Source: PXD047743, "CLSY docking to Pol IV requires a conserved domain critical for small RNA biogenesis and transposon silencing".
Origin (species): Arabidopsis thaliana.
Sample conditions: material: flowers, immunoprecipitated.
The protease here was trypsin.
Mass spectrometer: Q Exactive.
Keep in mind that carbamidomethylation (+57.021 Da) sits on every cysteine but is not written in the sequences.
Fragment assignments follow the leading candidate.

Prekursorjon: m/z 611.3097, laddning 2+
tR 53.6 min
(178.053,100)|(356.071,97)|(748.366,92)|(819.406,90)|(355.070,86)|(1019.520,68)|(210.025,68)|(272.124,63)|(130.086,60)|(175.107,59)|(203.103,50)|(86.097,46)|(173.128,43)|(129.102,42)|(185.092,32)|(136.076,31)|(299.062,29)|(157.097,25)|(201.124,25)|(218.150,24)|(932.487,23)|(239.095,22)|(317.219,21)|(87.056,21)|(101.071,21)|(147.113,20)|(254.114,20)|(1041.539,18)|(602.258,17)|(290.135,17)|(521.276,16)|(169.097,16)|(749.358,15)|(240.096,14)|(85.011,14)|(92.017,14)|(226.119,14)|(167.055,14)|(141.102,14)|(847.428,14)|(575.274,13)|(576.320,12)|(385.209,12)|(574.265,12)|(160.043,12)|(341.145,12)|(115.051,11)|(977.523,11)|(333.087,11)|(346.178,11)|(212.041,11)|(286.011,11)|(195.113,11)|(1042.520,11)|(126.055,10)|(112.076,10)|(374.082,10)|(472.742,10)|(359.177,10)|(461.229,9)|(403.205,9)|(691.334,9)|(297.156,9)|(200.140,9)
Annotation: y1 +K (147.113) | y2 +A (218.150) | y3 +V (317.219) | y5 +CV (576.320) | y6(2+) +D (346.178) | y7 +G (748.366) | y8 +A (819.406) | y9 +L (932.487) | y10 +S (1019.520) | b2 +TT (203.103) | b3 +S (290.135) | y1-18 (129.102) | y1-17 (130.086) | y2-18 (200.140) | y2-17 (201.124) | b2-18 (185.092) | b3-18 (272.124) | b4-18 (385.209) | a2 (175.107) | internal GDC (333.087) | internal CVV (359.177) | imm. L/I (86.097)
Potential peptides:
1. TTSLAGDCVVAK | high
PTMs: only the fixed ones
Formula: C50H88N14O19S
Cleavages seen: 9 of 11
Measured neutral mass: 1220.605 Da